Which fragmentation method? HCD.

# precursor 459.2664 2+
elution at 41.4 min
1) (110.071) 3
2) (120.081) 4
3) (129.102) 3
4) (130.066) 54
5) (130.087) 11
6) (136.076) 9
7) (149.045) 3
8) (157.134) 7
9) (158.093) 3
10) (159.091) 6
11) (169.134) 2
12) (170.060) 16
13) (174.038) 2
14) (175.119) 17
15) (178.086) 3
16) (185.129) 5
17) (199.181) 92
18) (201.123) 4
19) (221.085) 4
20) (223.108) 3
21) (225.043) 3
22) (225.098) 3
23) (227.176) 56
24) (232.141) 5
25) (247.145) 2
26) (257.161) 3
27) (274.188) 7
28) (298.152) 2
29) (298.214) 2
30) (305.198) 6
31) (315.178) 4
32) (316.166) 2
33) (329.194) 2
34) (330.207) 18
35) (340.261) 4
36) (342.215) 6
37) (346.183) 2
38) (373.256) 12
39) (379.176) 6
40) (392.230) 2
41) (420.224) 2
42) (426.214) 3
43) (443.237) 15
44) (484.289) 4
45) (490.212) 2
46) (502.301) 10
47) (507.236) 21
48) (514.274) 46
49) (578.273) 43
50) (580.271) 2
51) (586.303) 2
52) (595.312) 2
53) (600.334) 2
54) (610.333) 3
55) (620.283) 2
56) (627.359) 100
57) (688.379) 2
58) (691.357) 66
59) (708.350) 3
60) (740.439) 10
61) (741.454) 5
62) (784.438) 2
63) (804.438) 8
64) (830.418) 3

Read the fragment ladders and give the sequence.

The neutral mass is 916.518 Da for the 2+ precursor at m/z 459.2664.

Series: y; read from: C-terminus; start: water plus a proton (19.018):
y1 175.119: +156.101 = R
y2 232.141: +57.022 = G
y3 379.176: +147.035 = M(+15.99)
y4 507.236: +128.060 = Q
y5 578.273: +71.037 = A
y6 691.357: +113.084 = L/I
y7 804.438: +113.081 = L/I
Last y ion to MH+: 113.09 = L/I

In the b series, reading runs from the N-terminus and begins at a proton (1.007):
b2 227.176: +226.169 = a gap consistent with L/I + L/I
b3 340.261: +113.085 = L/I

Answer: the peptide is ILLAQM[Oxidation]GR, with calculated mass 916.516 Da. The ladders do not distinguish L from I.

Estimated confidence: very strong
Explained peaks:
mz,ion
627.359,y6-64
199.181,a2
691.357,y6
227.176,b2
514.274,y5-64
578.273,y5
507.236,y4
175.119,y1
443.237,y4-64
740.439,y7-64
804.438,y7
157.134,internal LA-28
379.176,y3
185.129,internal LA
232.141,y2
315.178,y3-64
340.261,b3
158.093,y1-17
490.212,y4-17
346.183,y6^2
298.214,internal LLA